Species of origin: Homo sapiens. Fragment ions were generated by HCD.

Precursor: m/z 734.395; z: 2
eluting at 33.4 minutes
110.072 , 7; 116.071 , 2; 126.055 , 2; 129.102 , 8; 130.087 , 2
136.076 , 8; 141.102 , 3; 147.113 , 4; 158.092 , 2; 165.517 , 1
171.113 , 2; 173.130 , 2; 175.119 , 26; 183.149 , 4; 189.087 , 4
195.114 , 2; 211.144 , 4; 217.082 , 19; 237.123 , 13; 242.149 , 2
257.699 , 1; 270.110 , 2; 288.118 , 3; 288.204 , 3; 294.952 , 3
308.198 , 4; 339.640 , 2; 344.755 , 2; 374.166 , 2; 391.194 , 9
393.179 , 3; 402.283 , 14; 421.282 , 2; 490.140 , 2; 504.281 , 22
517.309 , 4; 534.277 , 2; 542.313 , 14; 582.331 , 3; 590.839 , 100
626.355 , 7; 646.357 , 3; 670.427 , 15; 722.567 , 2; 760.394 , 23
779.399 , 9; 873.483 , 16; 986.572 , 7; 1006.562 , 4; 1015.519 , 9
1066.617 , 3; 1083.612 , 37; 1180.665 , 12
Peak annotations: 158.092 -> y1-NH3; 175.119 -> y1; 183.149 -> internal PL-CO; 189.087 -> a2; 195.114 -> internal PP; 211.144 -> internal PL; 217.082 -> b2; 270.110 -> b3-H2O; 288.118 -> b3; 308.198 -> internal PPL; 402.283 -> y3; 421.282 -> internal PPLI; 517.309 -> y4; 542.313 -> y9^2+; 582.331 -> y10-NH3^2+; 590.839 -> y10^2+; 626.355 -> y11^2+; 646.357 -> y5; 760.394 -> y6; 873.483 -> y7; 986.572 -> y8; 1083.612 -> y9; 1180.665 -> y10
Candidate sequences: {"SEAPPLINEDVKR": "secure, 99%"}
Mods: none; Molecular formula: C63H106N18O22; Matched intensity: 68%; Protein: Dolichyl-diphosphooligosaccharide--protein glycosyltransferase subunit 1 (RPN1, P04843); Neutral mass: 1466.775 Da